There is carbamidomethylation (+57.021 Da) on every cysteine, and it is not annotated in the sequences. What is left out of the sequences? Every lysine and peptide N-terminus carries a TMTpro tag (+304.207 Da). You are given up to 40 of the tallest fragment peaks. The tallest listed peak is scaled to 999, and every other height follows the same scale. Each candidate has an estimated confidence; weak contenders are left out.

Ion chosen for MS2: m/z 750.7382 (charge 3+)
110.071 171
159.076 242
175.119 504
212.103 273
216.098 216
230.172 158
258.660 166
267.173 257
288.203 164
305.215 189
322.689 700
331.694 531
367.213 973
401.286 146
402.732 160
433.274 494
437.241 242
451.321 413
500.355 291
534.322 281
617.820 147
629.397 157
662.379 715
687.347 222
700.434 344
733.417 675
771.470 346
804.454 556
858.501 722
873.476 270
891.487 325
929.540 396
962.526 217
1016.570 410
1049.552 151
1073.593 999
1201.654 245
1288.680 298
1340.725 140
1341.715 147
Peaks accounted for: 1073.593 y11, 858.501 y8, 662.379 b3, 733.417 b4, 804.454 b5, 175.119 y1, 433.274 b1, 1016.570 y10, 929.540 y9, 771.470 y7, 700.434 y6, 891.487 b6, 1288.680 y13, 500.355 y4, 534.322 b2, 873.476 b6-H2O, 1201.654 y12, 159.076 internal AS, 962.526 b7, 216.098 internal SQ, 305.215 cleaved tag, 288.203 y2, 629.397 y5, 1049.552 b8, 1341.715 y14-H2O, 401.286 y3
Candidates: {"QTQAASASQGSASAAEVLLR": "99%"}
Modified residues: only the fixed ones | Elemental formula: C87[13C]7H161N27[15N]2O34 | Calculated mass: 2249.1936 Da | Mass error: -0.4 ppm | Share of listed intensity explained: 68% | Bonds covered: 19 of 19 | Organism: Homo sapiens | Neutral mass: 2249.193 Da

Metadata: Taxon: Homo sapiens. The sample: material: cells. Enzyme: trypsin. The technique used to fragment the peptides was HCD.